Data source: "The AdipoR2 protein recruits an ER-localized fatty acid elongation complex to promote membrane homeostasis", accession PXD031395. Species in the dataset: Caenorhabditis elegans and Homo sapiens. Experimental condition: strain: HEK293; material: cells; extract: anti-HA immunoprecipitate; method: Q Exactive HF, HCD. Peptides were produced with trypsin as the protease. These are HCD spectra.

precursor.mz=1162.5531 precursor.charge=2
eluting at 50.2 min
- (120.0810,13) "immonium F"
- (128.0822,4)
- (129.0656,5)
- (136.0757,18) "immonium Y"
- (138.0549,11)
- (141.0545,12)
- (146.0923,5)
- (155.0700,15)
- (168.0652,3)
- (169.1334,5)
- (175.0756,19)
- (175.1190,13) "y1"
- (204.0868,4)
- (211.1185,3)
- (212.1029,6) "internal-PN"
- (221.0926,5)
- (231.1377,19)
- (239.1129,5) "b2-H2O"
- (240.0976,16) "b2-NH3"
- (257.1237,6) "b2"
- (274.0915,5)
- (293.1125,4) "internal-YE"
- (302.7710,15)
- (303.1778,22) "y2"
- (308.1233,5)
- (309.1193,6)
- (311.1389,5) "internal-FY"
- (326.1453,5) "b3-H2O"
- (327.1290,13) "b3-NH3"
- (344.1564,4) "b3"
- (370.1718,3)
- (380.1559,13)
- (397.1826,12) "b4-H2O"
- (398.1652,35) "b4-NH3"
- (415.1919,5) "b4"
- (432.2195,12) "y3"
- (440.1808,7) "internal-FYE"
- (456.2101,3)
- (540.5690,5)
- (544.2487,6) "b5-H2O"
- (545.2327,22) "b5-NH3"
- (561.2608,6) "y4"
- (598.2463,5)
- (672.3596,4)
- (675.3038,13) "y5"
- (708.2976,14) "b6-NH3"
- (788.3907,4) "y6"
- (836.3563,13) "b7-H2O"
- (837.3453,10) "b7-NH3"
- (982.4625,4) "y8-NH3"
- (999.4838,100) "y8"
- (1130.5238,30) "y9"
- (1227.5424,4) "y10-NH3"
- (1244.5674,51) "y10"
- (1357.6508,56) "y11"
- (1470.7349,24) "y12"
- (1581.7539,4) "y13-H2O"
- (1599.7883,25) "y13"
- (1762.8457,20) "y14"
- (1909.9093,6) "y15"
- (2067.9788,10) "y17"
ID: QQSAFYEILNMPNLNEEQR
Probability correct: 0.99
Modified residues: none
From protein: Immunoglobulin G-binding protein A (spa, P38507)
Species: Staphylococcus aureus
Peptide ends: one end was not made by the enzyme